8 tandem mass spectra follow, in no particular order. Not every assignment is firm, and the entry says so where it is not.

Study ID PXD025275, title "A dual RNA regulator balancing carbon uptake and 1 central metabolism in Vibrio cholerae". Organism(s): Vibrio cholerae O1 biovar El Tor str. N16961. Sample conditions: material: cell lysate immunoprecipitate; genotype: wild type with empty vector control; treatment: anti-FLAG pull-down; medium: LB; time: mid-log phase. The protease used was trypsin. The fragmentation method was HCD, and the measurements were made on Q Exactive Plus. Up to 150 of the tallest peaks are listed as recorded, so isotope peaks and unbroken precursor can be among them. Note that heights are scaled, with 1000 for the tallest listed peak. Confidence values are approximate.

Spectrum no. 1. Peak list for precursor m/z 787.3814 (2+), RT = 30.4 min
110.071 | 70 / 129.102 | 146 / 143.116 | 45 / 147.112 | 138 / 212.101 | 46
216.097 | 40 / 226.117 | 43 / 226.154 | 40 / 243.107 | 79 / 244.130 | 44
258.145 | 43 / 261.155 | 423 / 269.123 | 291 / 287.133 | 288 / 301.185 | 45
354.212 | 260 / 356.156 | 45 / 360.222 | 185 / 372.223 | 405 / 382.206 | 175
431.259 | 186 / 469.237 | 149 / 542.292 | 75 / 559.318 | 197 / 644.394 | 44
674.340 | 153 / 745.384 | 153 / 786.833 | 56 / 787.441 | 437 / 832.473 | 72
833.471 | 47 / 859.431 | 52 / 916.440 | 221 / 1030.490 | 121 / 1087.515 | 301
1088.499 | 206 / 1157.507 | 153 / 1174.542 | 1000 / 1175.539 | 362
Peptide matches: {"AGTGISGNGNADQAVNK": 0.99}
Ions assigned: y1-H2O = 129.102, y1 = 147.112, b3-H2O = 212.101, int. GTG = 216.097, int. GNA = 243.107, y2-NH3 = 244.130, int. GIS = 258.145, y2 = 261.155, b4-H2O = 269.123, b4 = 287.133, y3 = 360.222, b5-H2O = 382.206, y4 = 431.259, b6-H2O = 469.237, y5-NH3 = 542.292, y5 = 559.318, y6 = 674.340, y7 = 745.384, y8 = 859.431, y9 = 916.440, y10 = 1030.490, y11 = 1087.515, y12-NH3 = 1157.507, y12 = 1174.542, y12 isotope = 1175.539

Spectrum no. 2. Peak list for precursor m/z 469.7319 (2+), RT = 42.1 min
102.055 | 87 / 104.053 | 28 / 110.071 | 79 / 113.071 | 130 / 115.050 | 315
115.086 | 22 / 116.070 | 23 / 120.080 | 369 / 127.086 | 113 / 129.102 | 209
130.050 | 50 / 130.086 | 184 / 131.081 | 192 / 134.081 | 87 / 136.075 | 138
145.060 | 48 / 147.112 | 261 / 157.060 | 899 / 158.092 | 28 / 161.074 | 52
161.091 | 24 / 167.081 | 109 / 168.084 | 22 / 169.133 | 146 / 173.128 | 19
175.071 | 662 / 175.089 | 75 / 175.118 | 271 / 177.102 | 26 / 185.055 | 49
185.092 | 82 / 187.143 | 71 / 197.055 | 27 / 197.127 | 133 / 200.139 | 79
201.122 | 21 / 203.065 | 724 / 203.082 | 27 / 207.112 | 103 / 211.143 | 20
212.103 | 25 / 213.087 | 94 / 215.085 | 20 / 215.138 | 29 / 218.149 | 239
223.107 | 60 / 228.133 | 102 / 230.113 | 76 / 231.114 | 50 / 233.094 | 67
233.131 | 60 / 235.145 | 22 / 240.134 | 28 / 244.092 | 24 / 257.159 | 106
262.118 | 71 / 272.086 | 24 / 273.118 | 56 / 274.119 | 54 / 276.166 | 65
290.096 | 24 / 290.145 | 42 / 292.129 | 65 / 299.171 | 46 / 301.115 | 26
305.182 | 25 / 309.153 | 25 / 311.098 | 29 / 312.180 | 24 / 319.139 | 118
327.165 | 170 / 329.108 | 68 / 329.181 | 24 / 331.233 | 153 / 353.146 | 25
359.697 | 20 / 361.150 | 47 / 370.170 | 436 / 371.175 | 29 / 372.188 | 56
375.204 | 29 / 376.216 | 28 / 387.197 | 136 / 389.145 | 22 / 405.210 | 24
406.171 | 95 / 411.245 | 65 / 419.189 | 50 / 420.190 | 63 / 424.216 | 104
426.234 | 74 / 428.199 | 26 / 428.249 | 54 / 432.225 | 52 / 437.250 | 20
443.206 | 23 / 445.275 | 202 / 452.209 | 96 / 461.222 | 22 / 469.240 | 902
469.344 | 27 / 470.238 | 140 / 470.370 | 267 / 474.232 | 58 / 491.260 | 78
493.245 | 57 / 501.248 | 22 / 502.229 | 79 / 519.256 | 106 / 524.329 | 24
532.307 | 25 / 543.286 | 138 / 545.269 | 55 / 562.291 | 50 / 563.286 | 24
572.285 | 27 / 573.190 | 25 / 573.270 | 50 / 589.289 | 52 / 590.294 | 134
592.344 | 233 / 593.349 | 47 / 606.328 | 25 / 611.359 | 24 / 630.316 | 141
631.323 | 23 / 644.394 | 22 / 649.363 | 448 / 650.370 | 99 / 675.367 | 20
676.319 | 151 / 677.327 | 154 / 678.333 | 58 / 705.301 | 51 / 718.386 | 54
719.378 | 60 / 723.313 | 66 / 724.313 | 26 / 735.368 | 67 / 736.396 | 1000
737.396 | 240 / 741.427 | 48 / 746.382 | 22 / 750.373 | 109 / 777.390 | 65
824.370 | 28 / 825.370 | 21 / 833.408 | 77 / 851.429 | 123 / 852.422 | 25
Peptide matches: {"SDSGFNLAK": 0.99}
Ions assigned: F immonium = 120.080, y1-H2O = 129.102, y1-NH3 = 130.086, y1 = 147.112, a2 = 175.071, b2-H2O = 185.055, y2-H2O = 200.139, y2-NH3 = 201.122, b2 = 203.065, y2 = 218.149, b3-H2O = 272.086, int. SGF-H2O = 274.119, b3 = 290.096, int. SGF = 292.129, int. NLA = 299.171, int. GFN = 319.139, b4-H2O = 329.108, y3 = 331.233, y7-H2O++ = 359.697, int. FNL = 375.204, int. SGFN = 406.171, y4-NH3 = 428.249, int. GFNL = 432.225, y4 = 445.275, prec-NH3++ = 461.222, y5 = 592.344, y5 isotope = 593.349, y6 = 649.363, y6 isotope = 650.370, y7-H2O = 718.386, y7 = 736.396, y7 isotope = 737.396, y8-H2O = 833.408, y8 = 851.429

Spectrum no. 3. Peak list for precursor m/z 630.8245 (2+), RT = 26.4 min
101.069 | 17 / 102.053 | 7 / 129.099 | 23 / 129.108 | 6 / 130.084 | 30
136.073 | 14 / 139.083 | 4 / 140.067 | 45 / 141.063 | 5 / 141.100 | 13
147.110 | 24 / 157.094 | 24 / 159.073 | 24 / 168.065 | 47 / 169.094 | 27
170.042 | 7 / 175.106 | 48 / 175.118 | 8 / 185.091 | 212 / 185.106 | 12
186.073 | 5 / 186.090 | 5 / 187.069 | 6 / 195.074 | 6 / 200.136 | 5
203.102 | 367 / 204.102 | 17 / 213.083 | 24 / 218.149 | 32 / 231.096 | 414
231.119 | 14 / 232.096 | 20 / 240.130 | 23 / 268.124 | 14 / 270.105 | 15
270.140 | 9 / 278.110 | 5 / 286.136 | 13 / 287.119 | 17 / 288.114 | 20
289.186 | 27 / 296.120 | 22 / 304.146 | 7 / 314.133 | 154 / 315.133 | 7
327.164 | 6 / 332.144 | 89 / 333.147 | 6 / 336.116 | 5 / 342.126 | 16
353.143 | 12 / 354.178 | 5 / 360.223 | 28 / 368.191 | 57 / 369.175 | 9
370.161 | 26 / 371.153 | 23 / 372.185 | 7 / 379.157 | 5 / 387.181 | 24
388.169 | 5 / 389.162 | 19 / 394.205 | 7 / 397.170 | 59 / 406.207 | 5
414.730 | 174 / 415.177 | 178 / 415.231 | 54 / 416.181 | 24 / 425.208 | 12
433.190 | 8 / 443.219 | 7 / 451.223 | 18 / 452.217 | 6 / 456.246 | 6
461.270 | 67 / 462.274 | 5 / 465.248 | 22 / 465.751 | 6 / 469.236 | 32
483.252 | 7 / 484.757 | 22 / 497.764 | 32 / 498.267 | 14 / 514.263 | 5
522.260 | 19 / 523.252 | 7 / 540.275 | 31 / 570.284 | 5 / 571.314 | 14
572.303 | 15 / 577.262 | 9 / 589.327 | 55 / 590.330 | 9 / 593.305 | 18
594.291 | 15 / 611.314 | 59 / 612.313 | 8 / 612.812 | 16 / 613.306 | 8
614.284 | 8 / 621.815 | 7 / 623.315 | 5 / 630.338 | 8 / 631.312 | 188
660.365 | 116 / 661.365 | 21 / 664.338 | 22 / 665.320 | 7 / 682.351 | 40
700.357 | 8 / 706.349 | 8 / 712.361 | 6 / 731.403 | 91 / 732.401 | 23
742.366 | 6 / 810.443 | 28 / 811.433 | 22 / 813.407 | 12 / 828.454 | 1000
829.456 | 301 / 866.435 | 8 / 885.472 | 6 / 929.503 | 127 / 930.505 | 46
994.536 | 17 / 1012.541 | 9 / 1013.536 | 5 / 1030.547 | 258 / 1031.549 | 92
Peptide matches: {"TETTPAAQTAAAK": 0.99}
Ions assigned: Q immonium = 101.069, E immonium = 102.053, y1-NH3 = 130.084, y1 = 147.110, y2-H2O = 200.136, a2 = 203.102, b2-H2O = 213.083, y2 = 218.149, b2 = 231.096, y3 = 289.186, a3 = 304.146, b3-H2O = 314.133, b3-H2O isotope = 315.133, b3 = 332.144, b3 isotope = 333.147, y4 = 360.223, int. PAAQ = 368.191, int. AAQT = 372.185, y9++ = 414.730, b4-H2O = 415.177, y9++ isotope = 415.231, b4-H2O isotope = 416.181, b4 = 433.190, y10-H2O++ = 456.246, y5 = 461.270, y5 isotope = 462.274, int. PAAQT = 469.236, int. PAAQTA = 540.275, y6-H2O = 571.314, y6-NH3 = 572.303, y6 = 589.327, y6 isotope = 590.330, prec-H2O++ = 621.815, y7 = 660.365, y7 isotope = 661.365, y8 = 731.403, y8 isotope = 732.401, y9-H2O = 810.443, y9-NH3 = 811.433, y9 = 828.454, y9 isotope = 829.456, y10 = 929.503, y10 isotope = 930.505, y11-H2O = 1012.541, y11-H2O isotope = 1013.536, y11 = 1030.547, y11 isotope = 1031.549

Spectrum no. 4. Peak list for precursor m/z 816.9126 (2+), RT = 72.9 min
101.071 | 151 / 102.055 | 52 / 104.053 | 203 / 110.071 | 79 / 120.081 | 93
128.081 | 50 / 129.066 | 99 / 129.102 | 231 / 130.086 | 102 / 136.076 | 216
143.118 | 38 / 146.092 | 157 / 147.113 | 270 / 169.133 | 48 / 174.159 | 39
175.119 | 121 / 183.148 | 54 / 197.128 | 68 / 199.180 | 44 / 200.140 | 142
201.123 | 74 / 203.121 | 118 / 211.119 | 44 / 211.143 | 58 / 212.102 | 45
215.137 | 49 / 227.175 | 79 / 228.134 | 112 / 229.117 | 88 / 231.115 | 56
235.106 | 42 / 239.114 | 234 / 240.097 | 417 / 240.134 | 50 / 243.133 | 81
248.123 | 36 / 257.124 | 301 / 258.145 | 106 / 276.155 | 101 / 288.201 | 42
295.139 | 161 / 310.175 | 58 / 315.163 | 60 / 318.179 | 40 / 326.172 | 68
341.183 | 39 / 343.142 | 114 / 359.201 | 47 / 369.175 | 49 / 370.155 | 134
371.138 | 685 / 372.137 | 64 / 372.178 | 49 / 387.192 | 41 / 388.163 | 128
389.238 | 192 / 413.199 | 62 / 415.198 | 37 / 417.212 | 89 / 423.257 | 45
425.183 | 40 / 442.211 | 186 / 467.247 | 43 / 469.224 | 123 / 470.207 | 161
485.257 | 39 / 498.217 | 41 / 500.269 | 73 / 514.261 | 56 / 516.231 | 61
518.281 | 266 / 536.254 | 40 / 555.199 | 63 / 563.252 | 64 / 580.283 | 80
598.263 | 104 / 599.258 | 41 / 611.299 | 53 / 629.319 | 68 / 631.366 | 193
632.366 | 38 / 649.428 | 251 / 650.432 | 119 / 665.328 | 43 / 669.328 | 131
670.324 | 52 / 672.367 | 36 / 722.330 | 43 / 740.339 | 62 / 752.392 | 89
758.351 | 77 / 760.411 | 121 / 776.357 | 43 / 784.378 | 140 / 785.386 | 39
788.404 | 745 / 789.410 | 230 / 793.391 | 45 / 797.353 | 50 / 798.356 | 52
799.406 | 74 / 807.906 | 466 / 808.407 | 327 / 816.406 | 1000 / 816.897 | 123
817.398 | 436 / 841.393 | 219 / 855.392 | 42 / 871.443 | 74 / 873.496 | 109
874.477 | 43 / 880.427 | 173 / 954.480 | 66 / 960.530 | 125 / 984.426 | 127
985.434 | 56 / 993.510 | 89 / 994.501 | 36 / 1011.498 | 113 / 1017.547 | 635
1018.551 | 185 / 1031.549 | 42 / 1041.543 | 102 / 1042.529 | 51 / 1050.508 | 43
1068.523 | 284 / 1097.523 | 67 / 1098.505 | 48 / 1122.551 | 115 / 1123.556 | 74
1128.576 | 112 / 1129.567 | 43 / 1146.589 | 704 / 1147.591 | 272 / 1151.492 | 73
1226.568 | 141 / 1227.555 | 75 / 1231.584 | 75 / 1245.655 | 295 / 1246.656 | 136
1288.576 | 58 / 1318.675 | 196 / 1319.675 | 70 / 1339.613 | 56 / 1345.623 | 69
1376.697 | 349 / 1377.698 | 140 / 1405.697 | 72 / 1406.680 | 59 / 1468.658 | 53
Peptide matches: {"QQMVEGSLEIELEK": 0.99}
Ions assigned: a1 = 101.071, E immonium = 102.055, M immonium = 104.053, y1-H2O = 129.102, y1-NH3 = 130.086, y1 = 147.113, int. SL = 201.123, int. MV-CO = 203.121, int. LE-CO = 215.137, int. VE = 229.117, int. MV = 231.115, b2-H2O = 239.114, b2-NH3 = 240.097, int. LE = 243.133, b2 = 257.124, y2-H2O = 258.145, y2 = 276.155, b3-H2O = 370.155, b3-NH3 = 371.138, int. EIE = 372.178, b3 = 388.163, y3 = 389.238, b4-H2O = 469.224, b4-NH3 = 470.207, int. LEIE = 485.257, y4-H2O = 500.269, y4 = 518.281, b5-H2O = 598.263, y5 = 631.366, y5 isotope = 632.366, y6 = 760.411, prec-H2O++ = 807.906, prec-H2O++ isotope = 808.407, y7 = 873.496, y8 = 960.530, y9 = 1017.547, y9 isotope = 1018.551, b10-H2O = 1097.523, b10-NH3 = 1098.505, y10-H2O = 1128.576, y10 = 1146.589, y10 isotope = 1147.591, b11-H2O = 1226.568, b11-NH3 = 1227.555, y11 = 1245.655, y11 isotope = 1246.656, y12 = 1376.697, y12 isotope = 1377.698

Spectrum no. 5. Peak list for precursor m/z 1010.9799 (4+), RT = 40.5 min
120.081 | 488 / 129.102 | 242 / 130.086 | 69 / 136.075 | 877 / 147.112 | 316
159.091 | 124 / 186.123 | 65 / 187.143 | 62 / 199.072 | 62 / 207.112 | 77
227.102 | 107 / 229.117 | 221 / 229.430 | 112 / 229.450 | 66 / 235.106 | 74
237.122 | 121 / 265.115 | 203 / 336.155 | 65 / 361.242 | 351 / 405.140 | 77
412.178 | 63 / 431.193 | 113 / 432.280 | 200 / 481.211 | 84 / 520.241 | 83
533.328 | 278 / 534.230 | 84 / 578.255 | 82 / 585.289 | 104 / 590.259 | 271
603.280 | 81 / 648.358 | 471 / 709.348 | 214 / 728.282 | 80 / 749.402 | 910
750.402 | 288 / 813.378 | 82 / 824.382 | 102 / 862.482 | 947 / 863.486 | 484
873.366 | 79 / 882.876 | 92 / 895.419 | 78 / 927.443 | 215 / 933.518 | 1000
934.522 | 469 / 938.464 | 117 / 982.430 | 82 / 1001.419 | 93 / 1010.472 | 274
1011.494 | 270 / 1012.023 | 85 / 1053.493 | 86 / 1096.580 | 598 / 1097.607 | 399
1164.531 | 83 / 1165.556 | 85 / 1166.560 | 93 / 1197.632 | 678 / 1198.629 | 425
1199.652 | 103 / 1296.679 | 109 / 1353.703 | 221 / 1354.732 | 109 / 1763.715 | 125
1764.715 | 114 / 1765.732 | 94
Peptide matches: {"GKEM[+15.9949]QPEGGASNDDFIAPSYTFIDTGVTYALTDTATIK": 0.45, "GKEM[+15.9949]QPEGGASNDDFIAPSYTFIDTGVTYALTDTATLK": 0.45}
Mass alone cannot separate the I and L versions.
Ions assigned for the leading candidate: F immonium = 120.081, y1-H2O = 129.102, y1-NH3 = 130.086, Y immonium = 136.075, y1 = 147.112, b2 = 186.123, int. YA-CO = 207.112, int. PE = 227.102, int. ID = 229.117, int. YA = 235.106, int. YT-CO = 237.122, int. YT = 265.115, int. TYA = 336.155, y3 = 361.242, int. EM[+15.9949]Q = 405.140, int. QPEG = 412.178, y4 = 432.280, y5 = 533.328, b5 = 590.259, y6 = 648.358, int. PSYTFI = 709.348, y7 = 749.402, y7 isotope = 750.402, y8 = 862.482, y8 isotope = 863.486, b8 = 873.366, y9 = 933.518, y9 isotope = 934.522, b10 = 1001.419, y10 = 1096.580, y22-NH3++ = 1166.560, y11 = 1197.632, y11 isotope = 1198.629, y12 = 1296.679, y13 = 1353.703

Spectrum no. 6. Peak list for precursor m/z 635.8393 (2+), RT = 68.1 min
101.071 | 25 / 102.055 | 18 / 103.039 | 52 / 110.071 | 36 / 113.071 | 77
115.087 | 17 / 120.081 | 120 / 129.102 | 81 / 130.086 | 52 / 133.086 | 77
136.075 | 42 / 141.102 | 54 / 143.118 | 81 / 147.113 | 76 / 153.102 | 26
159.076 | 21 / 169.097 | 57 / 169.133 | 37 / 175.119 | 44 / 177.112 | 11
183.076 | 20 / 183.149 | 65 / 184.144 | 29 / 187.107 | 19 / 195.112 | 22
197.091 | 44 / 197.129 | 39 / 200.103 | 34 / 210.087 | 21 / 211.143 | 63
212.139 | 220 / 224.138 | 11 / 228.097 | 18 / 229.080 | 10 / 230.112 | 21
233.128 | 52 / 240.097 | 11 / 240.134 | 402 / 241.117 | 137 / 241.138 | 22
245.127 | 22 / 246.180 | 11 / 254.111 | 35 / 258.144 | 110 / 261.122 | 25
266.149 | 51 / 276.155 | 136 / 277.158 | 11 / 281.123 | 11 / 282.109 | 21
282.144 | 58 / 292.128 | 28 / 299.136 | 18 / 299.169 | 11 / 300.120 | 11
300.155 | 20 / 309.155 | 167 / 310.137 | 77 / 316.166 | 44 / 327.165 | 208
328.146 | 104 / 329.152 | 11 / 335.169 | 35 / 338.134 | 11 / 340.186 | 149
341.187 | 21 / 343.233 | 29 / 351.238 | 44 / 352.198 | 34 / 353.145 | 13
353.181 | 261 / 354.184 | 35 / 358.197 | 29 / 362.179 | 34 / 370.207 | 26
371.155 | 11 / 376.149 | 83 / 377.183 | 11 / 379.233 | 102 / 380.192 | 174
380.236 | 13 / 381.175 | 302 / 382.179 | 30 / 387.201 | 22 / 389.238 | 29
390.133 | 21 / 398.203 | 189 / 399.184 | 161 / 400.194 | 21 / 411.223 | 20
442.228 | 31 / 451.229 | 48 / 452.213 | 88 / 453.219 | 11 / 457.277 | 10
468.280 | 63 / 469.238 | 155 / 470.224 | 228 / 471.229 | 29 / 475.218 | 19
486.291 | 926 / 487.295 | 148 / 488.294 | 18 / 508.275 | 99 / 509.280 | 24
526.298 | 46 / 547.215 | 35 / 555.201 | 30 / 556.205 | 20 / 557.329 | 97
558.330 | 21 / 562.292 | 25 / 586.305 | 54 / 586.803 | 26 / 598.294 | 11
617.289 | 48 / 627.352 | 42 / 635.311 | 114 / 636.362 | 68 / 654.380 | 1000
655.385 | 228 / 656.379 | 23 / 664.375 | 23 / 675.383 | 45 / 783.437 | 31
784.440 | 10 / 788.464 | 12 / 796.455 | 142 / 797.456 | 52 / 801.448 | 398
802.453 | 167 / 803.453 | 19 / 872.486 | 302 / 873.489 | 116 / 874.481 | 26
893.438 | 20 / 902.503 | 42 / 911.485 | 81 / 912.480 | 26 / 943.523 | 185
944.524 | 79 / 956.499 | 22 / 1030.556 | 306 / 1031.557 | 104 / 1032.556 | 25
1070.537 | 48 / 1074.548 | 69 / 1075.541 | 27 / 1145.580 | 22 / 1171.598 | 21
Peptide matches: {"VPYDPIENPVK": 0.90}
Ions assigned: E immonium = 102.055, y1-H2O = 129.102, y1-NH3 = 130.086, Y immonium = 136.075, y1 = 147.113, a2 = 169.133, b2 = 197.129, y2 = 246.180, y3 = 343.233, y4 = 457.277, b4 = 475.218, y10++ = 586.305, y10++ isotope = 586.803, y7 = 796.455, y7 isotope = 797.456, y8 = 911.485, y9 = 1074.548, y10 = 1171.598

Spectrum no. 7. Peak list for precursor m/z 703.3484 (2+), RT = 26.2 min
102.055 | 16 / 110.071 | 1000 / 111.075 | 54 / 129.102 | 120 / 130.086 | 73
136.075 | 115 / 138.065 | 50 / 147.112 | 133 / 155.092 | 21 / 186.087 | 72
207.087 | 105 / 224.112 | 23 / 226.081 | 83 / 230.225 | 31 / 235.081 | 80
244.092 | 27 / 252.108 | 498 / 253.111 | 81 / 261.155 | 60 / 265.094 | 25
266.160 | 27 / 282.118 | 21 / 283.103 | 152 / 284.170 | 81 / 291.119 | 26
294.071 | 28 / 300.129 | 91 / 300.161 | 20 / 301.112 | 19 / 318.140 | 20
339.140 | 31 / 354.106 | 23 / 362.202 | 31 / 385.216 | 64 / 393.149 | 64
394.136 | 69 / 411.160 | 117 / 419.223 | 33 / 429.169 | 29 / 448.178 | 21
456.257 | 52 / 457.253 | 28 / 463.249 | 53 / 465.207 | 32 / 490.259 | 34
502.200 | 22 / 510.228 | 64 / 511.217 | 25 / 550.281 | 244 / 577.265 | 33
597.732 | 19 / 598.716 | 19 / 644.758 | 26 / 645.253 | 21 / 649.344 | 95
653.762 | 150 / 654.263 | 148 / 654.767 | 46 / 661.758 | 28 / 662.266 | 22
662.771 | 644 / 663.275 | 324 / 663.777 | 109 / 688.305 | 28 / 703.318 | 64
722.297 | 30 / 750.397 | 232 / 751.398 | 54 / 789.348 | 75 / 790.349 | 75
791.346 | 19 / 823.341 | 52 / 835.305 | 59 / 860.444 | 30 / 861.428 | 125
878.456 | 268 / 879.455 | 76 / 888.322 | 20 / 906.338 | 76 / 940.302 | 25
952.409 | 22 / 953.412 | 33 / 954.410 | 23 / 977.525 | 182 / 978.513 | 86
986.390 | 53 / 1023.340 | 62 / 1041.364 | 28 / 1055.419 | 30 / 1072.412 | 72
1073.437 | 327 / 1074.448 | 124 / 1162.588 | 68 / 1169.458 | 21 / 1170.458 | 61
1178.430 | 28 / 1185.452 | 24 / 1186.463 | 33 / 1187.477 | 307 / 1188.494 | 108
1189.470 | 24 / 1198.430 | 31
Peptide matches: {"ENGQVQTVSTTNK": 0.99}
Ions assigned: a1 = 102.055, y1-H2O = 129.102, y1-NH3 = 130.086, y1 = 147.112, b2-H2O = 226.081, b2 = 244.092, y2 = 261.155, b3-H2O = 283.103, int. NGQ = 300.129, b3 = 301.112, y3 = 362.202, b4-H2O = 411.160, b4 = 429.169, y4 = 463.249, b5-H2O = 510.228, b5-NH3 = 511.217, y5 = 550.281, y6 = 649.344, y7 = 750.397, y7 isotope = 751.398, y8-H2O = 860.444, y8-NH3 = 861.428, y8 = 878.456, y8 isotope = 879.455, y9 = 977.525

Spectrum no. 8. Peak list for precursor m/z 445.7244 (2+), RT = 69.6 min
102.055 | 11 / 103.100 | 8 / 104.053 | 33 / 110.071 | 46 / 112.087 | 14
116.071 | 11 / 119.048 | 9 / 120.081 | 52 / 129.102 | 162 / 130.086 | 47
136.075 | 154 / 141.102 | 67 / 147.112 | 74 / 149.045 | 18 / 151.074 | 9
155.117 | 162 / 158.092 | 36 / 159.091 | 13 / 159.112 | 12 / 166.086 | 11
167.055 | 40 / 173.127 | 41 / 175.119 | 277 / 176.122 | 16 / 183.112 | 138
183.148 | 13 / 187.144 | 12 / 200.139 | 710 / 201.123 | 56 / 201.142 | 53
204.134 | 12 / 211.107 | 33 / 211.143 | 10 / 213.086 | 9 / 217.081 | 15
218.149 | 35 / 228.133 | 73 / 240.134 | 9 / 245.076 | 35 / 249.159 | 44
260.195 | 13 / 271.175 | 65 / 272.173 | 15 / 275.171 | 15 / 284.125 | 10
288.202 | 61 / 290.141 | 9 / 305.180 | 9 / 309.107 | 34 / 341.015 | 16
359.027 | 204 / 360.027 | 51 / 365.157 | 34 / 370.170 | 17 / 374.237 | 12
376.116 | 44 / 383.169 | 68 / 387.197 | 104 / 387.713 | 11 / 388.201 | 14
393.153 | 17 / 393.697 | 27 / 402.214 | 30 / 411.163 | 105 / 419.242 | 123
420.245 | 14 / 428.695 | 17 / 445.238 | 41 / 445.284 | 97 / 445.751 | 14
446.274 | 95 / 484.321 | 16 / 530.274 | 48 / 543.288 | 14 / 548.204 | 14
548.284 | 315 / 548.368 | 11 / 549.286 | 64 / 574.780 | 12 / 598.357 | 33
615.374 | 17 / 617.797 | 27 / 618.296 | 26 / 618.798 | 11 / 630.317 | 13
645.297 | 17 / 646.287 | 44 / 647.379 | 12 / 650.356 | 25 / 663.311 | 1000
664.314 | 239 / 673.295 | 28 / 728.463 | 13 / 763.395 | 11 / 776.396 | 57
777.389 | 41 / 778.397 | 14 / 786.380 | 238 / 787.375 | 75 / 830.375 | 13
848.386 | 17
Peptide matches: {"NIDEMLR": 0.99}
Ions assigned: E immonium = 102.055, M immonium = 104.053, R-NH3 immonium = 112.087, y1-NH3 = 158.092, y1 = 175.119, y1 isotope = 176.122, a2 = 200.139, a2 isotope = 201.142, b2-NH3 = 211.107, int. DE-CO = 217.081, b2 = 228.133, int. DE = 245.076, y2-NH3 = 271.175, y2 = 288.202, int. DEM = 376.116, y3-NH3 = 402.214, y3 = 419.242, y3 isotope = 420.245, y4-H2O = 530.274, y4 = 548.284, y4 isotope = 549.286, y5-H2O = 645.297, y5-NH3 = 646.287, y5 = 663.311, y5 isotope = 664.314, y6 = 776.396